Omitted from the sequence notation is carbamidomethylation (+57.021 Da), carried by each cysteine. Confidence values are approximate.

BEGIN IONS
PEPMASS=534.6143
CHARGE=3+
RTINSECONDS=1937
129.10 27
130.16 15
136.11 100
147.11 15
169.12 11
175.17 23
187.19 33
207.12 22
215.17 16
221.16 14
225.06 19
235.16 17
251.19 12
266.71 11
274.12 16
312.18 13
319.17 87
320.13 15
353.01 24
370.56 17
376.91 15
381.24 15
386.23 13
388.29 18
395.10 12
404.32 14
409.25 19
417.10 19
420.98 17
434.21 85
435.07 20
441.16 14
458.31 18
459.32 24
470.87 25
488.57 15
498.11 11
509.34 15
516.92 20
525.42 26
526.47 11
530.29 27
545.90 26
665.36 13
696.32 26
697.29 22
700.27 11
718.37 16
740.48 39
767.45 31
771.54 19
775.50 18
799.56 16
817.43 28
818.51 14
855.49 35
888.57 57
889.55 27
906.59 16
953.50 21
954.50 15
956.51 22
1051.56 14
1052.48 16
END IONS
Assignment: EGLVIHSVAYVDGSR (confidence 0.99)
Formula: C70H112N20O23; Error: +0.1 ppm; Backbone bonds with an ion: 8 of 14; Measured neutral mass: 1600.821 Da; Residues the ladder does not order: E1-G2, L3-I5, S7-V8, Y10-V11, G13-S14
What each peak is:
m/z 175.17: y1
m/z 319.17: y3
m/z 434.21: y4
m/z 696.32: y6
m/z 767.45: y7
m/z 953.50: y9
m/z 545.90: y10++
m/z 187.19: b2
m/z 906.59: b9
m/z 169.12: b2-H2O
m/z 381.24: b4-H2O
m/z 718.37: b7-H2O
m/z 409.25: b8-H2O++
m/z 888.57: b9-H2O
m/z 1051.56: b10-H2O
m/z 136.11: Y immonium
m/z 435.07: y4 13C
m/z 889.55: b9-H2O 13C
m/z 954.50: y9 13C

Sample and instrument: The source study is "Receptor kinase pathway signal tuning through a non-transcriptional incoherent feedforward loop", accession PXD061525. Sampled organism(s): Arabidopsis thaliana. The sample: treatment: mock; material: seedlings; time: 2 h treatment; extract: anti-GFP immunoprecipitate, MAKR5 gel band 60-100 kDa. Proteins were cut into peptides with trypsin. Instrument: Orbitrap Fusion. The fragment scans are low resolution (about ±0.5 m/z).